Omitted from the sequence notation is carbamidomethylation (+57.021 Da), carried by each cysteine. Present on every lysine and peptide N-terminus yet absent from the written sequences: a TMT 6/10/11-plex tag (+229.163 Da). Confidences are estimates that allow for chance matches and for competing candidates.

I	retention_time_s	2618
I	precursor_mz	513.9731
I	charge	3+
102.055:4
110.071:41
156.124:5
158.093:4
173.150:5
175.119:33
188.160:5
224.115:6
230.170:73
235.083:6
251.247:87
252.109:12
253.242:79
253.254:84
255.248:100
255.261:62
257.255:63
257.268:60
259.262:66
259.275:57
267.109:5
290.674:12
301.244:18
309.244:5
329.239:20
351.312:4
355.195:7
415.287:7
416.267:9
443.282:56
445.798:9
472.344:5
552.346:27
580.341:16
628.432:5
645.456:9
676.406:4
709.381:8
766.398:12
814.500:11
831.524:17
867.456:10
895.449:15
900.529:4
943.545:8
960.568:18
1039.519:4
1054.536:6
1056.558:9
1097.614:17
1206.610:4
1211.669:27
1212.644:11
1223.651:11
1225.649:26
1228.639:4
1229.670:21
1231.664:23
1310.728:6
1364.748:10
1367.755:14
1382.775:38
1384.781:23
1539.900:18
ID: VNHEGEIKR
Estimated probability: 0.99
Mods: only the fixed ones | Calculated mass: 1538.8935 Da | Matched intensity: 34% | Bond coverage: 7 of 8 | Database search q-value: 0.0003 | Organism: Mytilus galloprovincialis | Observed mass: 1538.897 Da
Ions assigned: 230.17 -> intact tag; 443.28 -> b2; 110.07 -> imm. H; 175.12 -> y1; 552.35 -> a3; 1211.67 -> y8; 329.24 -> b1; 960.57 -> y6; 1539.90 -> precursor; 301.24 -> a1; 831.52 -> y5; 580.34 -> b3; 895.45 -> b6; 290.67 -> b3 2+; 766.40 -> b5; 814.50 -> y5-NH3; 867.46 -> a6; 645.46 -> y3; 416.27 -> y5 2+; 943.55 -> y6-NH3; 709.38 -> b4; 355.20 -> b4 2+; 415.29 -> a2; 628.43 -> y3-NH3; 158.09 -> y1-NH3; 102.06 -> imm. E

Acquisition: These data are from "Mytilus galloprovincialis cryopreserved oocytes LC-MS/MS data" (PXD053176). The sample was prepared from Mytilus galloprovincialis. The protease here was trypsin. Instrument | LTQ Orbitrap Elite.